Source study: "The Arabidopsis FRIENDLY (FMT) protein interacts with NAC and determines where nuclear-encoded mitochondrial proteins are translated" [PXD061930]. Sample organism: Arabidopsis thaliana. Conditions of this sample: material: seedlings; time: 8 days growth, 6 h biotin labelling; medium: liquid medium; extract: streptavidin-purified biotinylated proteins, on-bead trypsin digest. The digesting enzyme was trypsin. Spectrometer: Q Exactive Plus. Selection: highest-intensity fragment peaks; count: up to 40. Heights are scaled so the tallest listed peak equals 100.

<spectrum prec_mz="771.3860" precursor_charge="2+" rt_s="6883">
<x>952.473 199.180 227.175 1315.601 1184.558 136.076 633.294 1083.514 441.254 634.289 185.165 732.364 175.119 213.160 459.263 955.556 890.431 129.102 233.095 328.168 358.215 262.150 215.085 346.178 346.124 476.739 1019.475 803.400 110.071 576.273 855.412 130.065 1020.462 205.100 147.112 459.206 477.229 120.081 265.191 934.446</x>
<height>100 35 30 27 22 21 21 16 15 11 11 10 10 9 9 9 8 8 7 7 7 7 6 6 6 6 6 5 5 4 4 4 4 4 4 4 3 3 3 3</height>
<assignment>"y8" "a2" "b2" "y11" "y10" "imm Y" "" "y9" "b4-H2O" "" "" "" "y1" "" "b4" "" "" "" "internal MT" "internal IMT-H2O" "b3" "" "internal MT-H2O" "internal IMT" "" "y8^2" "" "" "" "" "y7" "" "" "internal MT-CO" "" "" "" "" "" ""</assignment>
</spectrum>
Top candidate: IIMTMPSYTSLER
Confidence: 99%
Modified residues: none
Calculated mass: 1540.7629 Da
Mass error: -3.6 ppm
Intensity explained: 69%
Backbone bonds with an ion: 6 of 12
Precursor neutral mass: 1540.757 Da
Order not fixed by the main ion series: S7-E12